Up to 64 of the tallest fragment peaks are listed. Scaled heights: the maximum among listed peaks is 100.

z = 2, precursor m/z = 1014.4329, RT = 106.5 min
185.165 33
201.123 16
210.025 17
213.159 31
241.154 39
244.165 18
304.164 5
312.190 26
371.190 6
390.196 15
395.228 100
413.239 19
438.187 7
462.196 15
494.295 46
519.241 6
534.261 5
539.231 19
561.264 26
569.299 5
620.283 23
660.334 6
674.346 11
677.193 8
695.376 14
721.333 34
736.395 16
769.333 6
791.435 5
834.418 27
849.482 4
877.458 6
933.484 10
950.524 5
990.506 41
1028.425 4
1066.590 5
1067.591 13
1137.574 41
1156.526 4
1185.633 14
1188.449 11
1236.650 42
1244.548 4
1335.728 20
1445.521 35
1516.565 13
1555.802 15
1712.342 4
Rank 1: [+27.9949]-IVATVAPC[+57.0215]C[+57.0215]SGDMVTC[+57.0215]MK (85%)
Calculated monoisotopic mass: 2026.8654 Da
Precursor mass error: -7.0 ppm
Observed mass: 2026.851 Da
Stretches of unproven order: I1-V2, P7-C8, S10-D12, M13-V14, C16-K18
Fragment matches: [(201.123, "internal TV"), (213.159, "a2"), (241.154, "b2"), (312.190, "b3"), (395.228, "b4-H2O"), (413.239, "b4"), (438.187, "y3"), (494.295, "b5-H2O"), (539.231, "y4"), (620.283, "y5-H2O"), (769.333, "y6"), (1028.425, "y9"), (1188.449, "y10"), (1445.521, "y12"), (1516.565, "y13")]

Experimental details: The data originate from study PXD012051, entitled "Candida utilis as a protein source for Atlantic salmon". This sample is of Salmo salar origin. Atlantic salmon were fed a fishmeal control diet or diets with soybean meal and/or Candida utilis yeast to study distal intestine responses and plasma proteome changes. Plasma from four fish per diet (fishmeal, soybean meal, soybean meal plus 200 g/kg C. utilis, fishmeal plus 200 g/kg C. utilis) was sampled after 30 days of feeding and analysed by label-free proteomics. Recorded for this sample: material: blood plasma. Protein cleavage by trypsin. The measurements were made on Q Exactive.